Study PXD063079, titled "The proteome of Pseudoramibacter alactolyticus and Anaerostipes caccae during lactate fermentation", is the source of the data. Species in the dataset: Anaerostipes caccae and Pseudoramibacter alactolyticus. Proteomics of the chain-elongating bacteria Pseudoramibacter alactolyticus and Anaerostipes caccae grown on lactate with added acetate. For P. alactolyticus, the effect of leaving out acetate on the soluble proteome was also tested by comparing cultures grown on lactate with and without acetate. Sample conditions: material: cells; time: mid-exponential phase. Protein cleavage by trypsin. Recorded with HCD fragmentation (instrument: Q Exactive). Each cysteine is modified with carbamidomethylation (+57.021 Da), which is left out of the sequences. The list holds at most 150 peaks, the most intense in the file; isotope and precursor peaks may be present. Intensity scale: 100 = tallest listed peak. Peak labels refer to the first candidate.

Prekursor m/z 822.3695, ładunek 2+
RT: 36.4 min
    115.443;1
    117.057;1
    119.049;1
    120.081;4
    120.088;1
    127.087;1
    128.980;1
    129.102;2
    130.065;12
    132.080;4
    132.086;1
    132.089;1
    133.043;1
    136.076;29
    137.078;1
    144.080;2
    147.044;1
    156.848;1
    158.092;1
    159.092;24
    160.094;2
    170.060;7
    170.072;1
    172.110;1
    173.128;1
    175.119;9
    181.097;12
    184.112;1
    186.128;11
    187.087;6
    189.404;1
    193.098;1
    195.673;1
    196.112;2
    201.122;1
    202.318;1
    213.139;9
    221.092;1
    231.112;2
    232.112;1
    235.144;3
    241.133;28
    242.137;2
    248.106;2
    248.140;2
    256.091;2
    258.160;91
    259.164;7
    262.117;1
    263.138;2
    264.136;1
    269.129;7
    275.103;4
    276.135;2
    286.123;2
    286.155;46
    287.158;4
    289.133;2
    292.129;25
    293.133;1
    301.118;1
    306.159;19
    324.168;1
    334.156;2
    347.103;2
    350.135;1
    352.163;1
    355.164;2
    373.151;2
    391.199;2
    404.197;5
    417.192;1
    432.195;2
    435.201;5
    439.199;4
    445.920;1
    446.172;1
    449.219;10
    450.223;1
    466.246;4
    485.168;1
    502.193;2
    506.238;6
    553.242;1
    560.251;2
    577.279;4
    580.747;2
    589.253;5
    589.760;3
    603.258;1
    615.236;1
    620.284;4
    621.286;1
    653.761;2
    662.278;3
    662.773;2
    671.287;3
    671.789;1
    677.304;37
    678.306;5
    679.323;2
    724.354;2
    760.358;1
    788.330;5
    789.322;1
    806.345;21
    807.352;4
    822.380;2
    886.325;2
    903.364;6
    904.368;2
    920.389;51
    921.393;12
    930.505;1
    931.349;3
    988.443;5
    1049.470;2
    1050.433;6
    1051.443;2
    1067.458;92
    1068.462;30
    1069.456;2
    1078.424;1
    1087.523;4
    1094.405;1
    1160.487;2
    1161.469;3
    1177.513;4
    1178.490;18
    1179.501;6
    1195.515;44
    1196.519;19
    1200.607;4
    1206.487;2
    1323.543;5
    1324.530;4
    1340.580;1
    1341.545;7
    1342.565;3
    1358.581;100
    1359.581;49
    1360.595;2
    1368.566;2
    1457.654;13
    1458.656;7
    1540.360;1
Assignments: 120.081 immonium F, 136.076 immonium Y, 137.078 immonium Y iso1, 158.092 y1-17, 159.092 immonium W, 160.094 immonium W iso1, 175.119 y1, 235.144 VY-28 internal, 248.140 QF-28 internal, 258.160 a2, 259.164 a2 iso1, 262.117 FN internal, 263.138 VY internal, 264.136 YQ-28 internal, 276.135 QF internal, 286.155 b2, 287.158 b2 iso1, 289.133 y2-17, 292.129 YQ internal, 293.133 YQ internal iso1, 306.159 y2, 391.199 VYQ internal, 417.192 y3-18, 435.201 y3, 439.199 YQF internal, 446.172 NAEM internal, 449.219 b3, 450.223 b3 iso1, 506.238 y4, 553.242 YQFN internal, 560.251 b4-17, 577.279 b4, 589.253 y10-18^2, 589.760 y10-18^2 iso1, 603.258 y5-17, 620.284 y5, 621.286 y5 iso1, 671.287 y11-17^2, 671.789 y11-17^2 iso1, 677.304 y6, 678.306 y6 iso1, 788.330 y7-18, 789.322 y7-17, 806.345 y7, 807.352 y7 iso1, 903.364 y8-17, 904.368 y8-17 iso1, 920.389 y8, 921.393 y8 iso1, 1050.433 y9-17, 1051.443 y9-17 iso1, 1067.458 y9, 1068.462 y9 iso1, 1069.456 y9 iso2, 1177.513 y10-18, 1178.490 y10-17, 1179.501 y10-17 iso1, 1195.515 y10, 1196.519 y10 iso1, 1340.580 y11-18, 1341.545 y11-17, 1358.581 y11, 1359.581 y11 iso1, 1360.595 y11 iso2, 1457.654 y12, 1458.656 y12 iso1
Candidate sequences:
* WVYQFNEGNAEMR (confidence 99%)
Elemental formula: C73H102N20O22S
Monoisotopic mass: 1642.7198 Da
Matched intensity: 80%
Cleavages seen: 12 of 12
From protein: Pyruvate, phosphate dikinase (ppdK, B0MAG9)
Protein positions: 5-17
Stretches of unproven order: none